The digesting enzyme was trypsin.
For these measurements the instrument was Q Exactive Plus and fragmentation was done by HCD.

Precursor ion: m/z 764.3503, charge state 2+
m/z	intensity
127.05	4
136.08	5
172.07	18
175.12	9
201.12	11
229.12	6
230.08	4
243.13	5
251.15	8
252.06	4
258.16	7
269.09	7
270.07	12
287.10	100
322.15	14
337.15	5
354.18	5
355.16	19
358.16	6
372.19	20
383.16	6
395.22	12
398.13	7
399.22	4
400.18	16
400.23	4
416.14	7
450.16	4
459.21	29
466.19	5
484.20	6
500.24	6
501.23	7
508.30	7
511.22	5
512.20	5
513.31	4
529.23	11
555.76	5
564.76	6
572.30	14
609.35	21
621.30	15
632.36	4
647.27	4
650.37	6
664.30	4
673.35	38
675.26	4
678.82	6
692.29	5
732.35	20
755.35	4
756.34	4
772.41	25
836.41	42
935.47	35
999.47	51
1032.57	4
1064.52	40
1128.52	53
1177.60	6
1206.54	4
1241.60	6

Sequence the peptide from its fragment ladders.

The uncharged mass of the precursor at m/z 764.3503 (2+) is 1526.686 Da.

With water plus a proton (19.018) as the starting point, the y ladder from the C-terminus reads:
y1 175.12: +156.10 = R
y2 322.15: +147.03 = M(+15.99)
y3 459.21: +137.06 = H
y4 572.30: +113.09 = L/I
y5 673.35: +101.05 = T
y6 836.41: +163.06 = Y
y7 999.47: +163.06 = Y
y8 1128.52: +129.05 = E
y9 1241.60: +113.08 = L/I
Whole peptide (MH+) minus the last y ion: 286.09 = a gap that this step does not resolve

b ladder as read from the N-terminus, with a proton (1.007) as the base:
b2 172.07: +171.06 = a gap (could be G + N, in either order)
b3 287.10: +115.03 = D
b4 400.18: +113.08 = L/I
b5 529.23: +129.05 = E
b6 692.29: +163.06 = Y
b? 1206.54: +514.25 = a gap that this step does not resolve
From the end of the b ladder to the whole peptide (MH+, less water): 303.14 = a gap (could be M(+15.99) + R, in either order)

These steps get as far as <171.06>DLEYYTLHM(ox)R, leaving the gaps open. Each L may be isoleucine.

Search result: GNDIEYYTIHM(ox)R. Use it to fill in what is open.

Gap 171.06 -> GN (171.064)
Its calculated mass is 1526.682 Da, and the precursor gives 1526.686.

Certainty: confident, 99%
Peaks accounted for:
- y1 +R, 175.12
- y2 +M(ox), 322.15
- y3 +H, 459.21
- y4 +I, 572.30
- y5 +T, 673.35
- y6 +Y, 836.41
- y7 +Y, 999.47
- y7(2+), 500.24
- y8 +E, 1128.52
- y8(2+), 564.76
- y9 +I, 1241.60
- y9(2+), 621.30
- y10(2+) +D, 678.82
- b2 +GN, 172.07
- b3 +D, 287.10
- b4 +I, 400.18
- b5 +E, 529.23
- b6 +Y, 692.29
- b10, 1206.54
- y2-CH4SO, 258.16
- y3-CH4SO, 395.22
- y4-CH4SO, 508.30
- y5-CH4SO, 609.35
- y6-CH4SO, 772.41
- y7-CH4SO, 935.47
- y8-CH4SO, 1064.52
- y8-H2O(2+), 555.76
- y9-CH4SO, 1177.60
- b3-H2O, 269.09
- b3-NH3, 270.07
- b4-NH3, 383.16
- b5-H2O, 511.22
- b5-NH3, 512.20
- b6-NH3, 675.26
- a4, 372.19
- a5, 501.23
- a6, 664.30
- precursor-CH4SO(2+), 732.35
- precursor-H2O(2+), 755.35
- int. DI-CO, 201.12
- int. DI, 229.12
- int. ND, 230.08
- int. IE, 243.13
- int. IH, 251.15
- int. DIE, 358.16
- Imm-Y, 136.08